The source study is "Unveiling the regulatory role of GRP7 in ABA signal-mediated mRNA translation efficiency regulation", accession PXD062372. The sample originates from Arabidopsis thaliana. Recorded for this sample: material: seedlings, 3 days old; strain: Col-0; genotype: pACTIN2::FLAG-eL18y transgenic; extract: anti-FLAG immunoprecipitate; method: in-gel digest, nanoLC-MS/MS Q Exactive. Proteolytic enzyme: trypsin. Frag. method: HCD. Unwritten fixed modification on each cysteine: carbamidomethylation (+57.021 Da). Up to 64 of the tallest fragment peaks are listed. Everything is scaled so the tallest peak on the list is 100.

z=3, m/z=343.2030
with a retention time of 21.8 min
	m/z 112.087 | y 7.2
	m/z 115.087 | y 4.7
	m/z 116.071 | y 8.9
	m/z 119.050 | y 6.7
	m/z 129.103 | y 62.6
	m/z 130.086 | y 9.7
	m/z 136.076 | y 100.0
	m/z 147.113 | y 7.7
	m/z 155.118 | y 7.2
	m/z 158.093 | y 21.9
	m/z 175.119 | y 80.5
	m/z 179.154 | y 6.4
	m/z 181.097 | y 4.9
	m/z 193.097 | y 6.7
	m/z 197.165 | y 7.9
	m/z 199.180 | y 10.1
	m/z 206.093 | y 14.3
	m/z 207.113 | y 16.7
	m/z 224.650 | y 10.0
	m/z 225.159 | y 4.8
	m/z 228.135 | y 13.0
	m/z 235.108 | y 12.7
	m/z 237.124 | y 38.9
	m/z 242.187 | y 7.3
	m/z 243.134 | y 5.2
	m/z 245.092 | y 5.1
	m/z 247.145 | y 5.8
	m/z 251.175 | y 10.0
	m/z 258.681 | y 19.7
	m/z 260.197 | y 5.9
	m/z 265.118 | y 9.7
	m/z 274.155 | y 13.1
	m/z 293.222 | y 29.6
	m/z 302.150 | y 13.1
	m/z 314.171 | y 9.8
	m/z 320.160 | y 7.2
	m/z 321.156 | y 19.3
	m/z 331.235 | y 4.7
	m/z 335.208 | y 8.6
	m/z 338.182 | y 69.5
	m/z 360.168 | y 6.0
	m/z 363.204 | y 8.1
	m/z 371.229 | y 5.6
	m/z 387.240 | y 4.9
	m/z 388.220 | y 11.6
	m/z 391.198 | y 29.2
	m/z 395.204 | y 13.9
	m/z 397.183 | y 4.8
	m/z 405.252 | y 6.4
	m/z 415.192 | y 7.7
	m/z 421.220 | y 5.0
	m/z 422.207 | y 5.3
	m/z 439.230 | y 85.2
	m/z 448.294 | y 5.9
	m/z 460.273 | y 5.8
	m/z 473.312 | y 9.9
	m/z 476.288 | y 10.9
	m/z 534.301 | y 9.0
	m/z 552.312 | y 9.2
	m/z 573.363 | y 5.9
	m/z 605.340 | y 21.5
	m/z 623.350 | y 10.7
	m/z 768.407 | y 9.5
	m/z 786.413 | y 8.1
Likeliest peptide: LKYALTYR
Posterior probability: 99%
PTMs: none | Monoisotopic mass: 1026.5862 Da | Bond coverage: 6 of 7 | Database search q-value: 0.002
Ion assignments: 136.076 immonium Y | 439.230 y3 | 175.119 y1 | 338.182 y2 | 237.124 int. TY-CO | 158.093 y1-NH3 | 605.340 y5-H2O | 321.156 y2-NH3 | 207.113 int. YA-CO | 235.108 int. YA | 388.220 b3-NH3 | 476.288 b4 | 623.350 y5 | 265.118 int. TY | 768.407 y6-H2O | 552.312 y4 | 534.301 y4-H2O | 786.413 y6 | 363.204 int. KYA | 242.187 b2 | 112.087 immonium R-NH3 | 405.252 b3 | 448.294 a4 | 422.207 y3-NH3 | 421.220 y3-H2O | 387.240 b3-H2O | 225.159 b2-NH3